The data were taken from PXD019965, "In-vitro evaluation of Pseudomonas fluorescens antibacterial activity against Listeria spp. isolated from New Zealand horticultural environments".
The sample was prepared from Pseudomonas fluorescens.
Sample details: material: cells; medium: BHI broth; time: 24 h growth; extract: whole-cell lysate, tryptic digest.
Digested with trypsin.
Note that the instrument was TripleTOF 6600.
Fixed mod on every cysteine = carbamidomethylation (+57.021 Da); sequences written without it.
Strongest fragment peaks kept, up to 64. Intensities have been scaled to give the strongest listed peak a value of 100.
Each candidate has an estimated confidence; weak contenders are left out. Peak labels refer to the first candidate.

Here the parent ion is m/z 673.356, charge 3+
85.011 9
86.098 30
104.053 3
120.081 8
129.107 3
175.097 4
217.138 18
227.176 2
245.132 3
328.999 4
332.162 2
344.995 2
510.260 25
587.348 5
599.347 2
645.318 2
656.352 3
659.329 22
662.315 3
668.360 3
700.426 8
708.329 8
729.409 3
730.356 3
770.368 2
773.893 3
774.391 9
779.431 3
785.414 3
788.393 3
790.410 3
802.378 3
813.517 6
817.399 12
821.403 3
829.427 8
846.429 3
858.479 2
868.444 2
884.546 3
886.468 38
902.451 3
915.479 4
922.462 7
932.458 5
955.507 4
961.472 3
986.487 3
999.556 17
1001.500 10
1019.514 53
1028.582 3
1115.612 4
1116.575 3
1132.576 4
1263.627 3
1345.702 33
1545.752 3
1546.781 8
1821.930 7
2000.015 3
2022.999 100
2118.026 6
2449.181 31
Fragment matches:
1019.514  y9+
886.468  b8+
86.098  Imm-L/I
510.260  y9++
999.556  b9+
1001.500  y9-H2O+
708.329  y6+
922.462  y8+
955.507  y9-CH4SO+
1132.576  y10+
104.053  Imm-M
821.403  y7+
227.176  b2+
868.444  b8-H2O+
599.347  b5+
858.479  a8+
First choice: LIVCITEGIPTLDM[Oxidation]LDAK, fairly confident
Modifications: oxidation on M14
Theoretical neutral mass: 2017.0476 Da
Share of listed intensity explained: 35%
Cleavages seen: 7 of 17
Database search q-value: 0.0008
Organism: Pseudomonas fluorescens
Residues the ladder does not order: V3-I5, T6-G8, D13-K18